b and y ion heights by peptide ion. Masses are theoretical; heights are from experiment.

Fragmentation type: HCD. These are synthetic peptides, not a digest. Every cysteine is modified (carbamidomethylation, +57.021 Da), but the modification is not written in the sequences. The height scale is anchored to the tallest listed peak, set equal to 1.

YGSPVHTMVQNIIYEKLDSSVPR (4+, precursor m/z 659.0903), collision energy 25
[221.092,0.136] (b2),
[272.172,0.048] (y2),
[308.124,0.101] (b3),
[398.544,0.018] (y10^3),
[436.238,0.020] (y11^3),
[451.259,0.030] (y8^2),
[458.272,0.016] (y4),
[486.734,0.021] (b9^2),
[515.780,0.048] (y9^2),
[545.304,0.027] (y5),
[550.763,0.097] (b10^2),
[554.633,0.046] (y14^3),
[587.656,0.030] (y15^3),
[597.312,0.425] (y10^2),
[607.785,0.326] (b11^2),
[641.304,0.080] (b6),
[653.854,1.000] (y11^2),
[660.331,0.090] (y6),
[664.327,0.149] (b12^2),
[710.396,0.161] (y12^2),
[710.705,0.034] (y18^3),
[720.869,0.024] (b13^2),
[767.417,0.282] (y13^2),
[773.415,0.053] (y7),
[776.079,0.175] (y20^3),
[802.401,0.043] (b14^2),
[805.090,0.146] (y21^3),
[824.097,0.250] (y22^3),
[831.446,0.133] (y14^2),
[873.392,0.062] (b8),
[880.981,0.063] (y15^2),
[901.510,0.020] (y8),
[930.969,0.024] (b16^2),
[946.501,0.035] (y16^2),
[972.461,0.108] (b9),
[997.025,0.047] (y17^2),
[1100.519,0.039] (b10),
[1214.562,0.080] (b11),
[1306.700,0.018] (y11)

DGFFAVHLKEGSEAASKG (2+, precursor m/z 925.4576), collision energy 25
[204.134,0.112] (y2),
[291.166,0.179] (y3),
[320.124,0.101] (b3),
[362.203,0.078] (y4),
[433.241,0.090] (y5),
[467.193,0.059] (b4),
[538.230,0.188] (b5),
[562.283,0.028] (y6),
[607.312,0.078] (y12^2),
[637.298,0.101] (b6),
[656.846,0.079] (y13^2),
[692.365,0.101] (y14^2),
[706.337,0.086] (y8),
[744.859,0.066] (b14^2),
[765.899,0.121] (y15^2),
[774.357,0.173] (b7),
[780.378,0.136] (b15^2),
[823.894,0.191] (b16^2),
[835.379,0.109] (y9),
[839.433,0.047] (y16^2),
[867.944,0.596] (y17^2),
[887.441,0.296] (b8),
[887.942,1.000] (b17^2),
[963.474,0.191] (y10),
[1015.536,0.058] (b9),
[1076.558,0.151] (y11),
[1144.579,0.069] (b10),
[1213.617,0.233] (y12),
[1312.686,0.046] (y13),
[1417.675,0.030] (b13)

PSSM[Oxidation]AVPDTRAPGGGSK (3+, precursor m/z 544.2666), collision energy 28
[147.113,0.069] (y1),
[185.092,0.066] (b2),
[272.124,0.018] (b3),
[415.728,1.000] (y9^2),
[490.197,0.053] (b5),
[502.262,0.020] (y6),
[521.767,0.174] (y11^2),
[571.302,0.044] (y12^2),
[589.265,0.134] (b6),
[606.820,0.051] (y13^2),
[680.338,0.019] (y14^2),
[686.318,0.058] (b7),
[723.854,0.152] (y15^2),
[767.370,0.190] (y16^2),
[801.345,0.150] (b8),
[830.448,0.039] (y9),
[1042.528,0.106] (y11)

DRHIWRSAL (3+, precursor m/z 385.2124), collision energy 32
[132.102,0.143] (y1),
[203.139,0.018] (y2),
[205.101,0.164] (b3^2),
[261.643,0.009] (b4^2),
[272.135,0.505] (b2),
[316.679,0.012] (y5^2),
[354.682,0.023] (b5^2),
[373.221,0.007] (y6^2),
[409.194,0.675] (b3),
[432.733,0.131] (b6^2),
[446.272,0.241] (y4),
[476.249,0.102] (b7^2),
[511.768,0.054] (b8^2),
[522.278,0.127] (b4),
[632.352,1.000] (y5),
[708.358,0.024] (b5),
[745.436,0.173] (y6),
[882.494,0.006] (y7)

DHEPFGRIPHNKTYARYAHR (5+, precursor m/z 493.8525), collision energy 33
[175.119,0.472] (y1),
[253.093,0.749] (b2),
[312.178,0.071] (y2),
[382.136,0.320] (b3),
[383.215,0.052] (y3),
[387.212,0.136] (y6^2),
[396.197,0.094] (b10^3),
[420.193,0.093] (b7^2),
[427.227,0.113] (y10^3),
[434.211,0.071] (b11^3),
[468.744,0.377] (y7^2),
[472.913,0.040] (y11^3),
[476.735,0.207] (b8^2),
[476.909,0.058] (b12^3),
[479.188,0.030] (b4),
[505.264,0.084] (y12^3),
[519.267,1.000] (y8^2),
[525.262,0.120] (b9^2),
[546.278,0.103] (y4),
[583.315,0.488] (y9^2),
[593.791,0.061] (b10^2),
[613.999,0.119] (y15^3),
[640.336,0.422] (y10^2),
[663.022,0.195] (y16^3),
[695.373,0.062] (y17^3),
[708.866,0.059] (y11^2),
[757.392,0.071] (y12^2),
[952.464,0.048] (b8)

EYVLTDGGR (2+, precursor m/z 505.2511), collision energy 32
[175.119,0.042] (y1),
[232.140,0.011] (y2),
[253.122,0.003] (y5^2),
[289.162,0.476] (y3),
[293.113,0.362] (b2),
[309.664,0.020] (y6^2),
[359.198,0.005] (y7^2),
[392.182,0.075] (b3),
[404.189,0.264] (y4),
[505.237,1.000] (y5),
[618.321,0.944] (y6),
[717.389,0.525] (y7),
[880.452,0.020] (y8)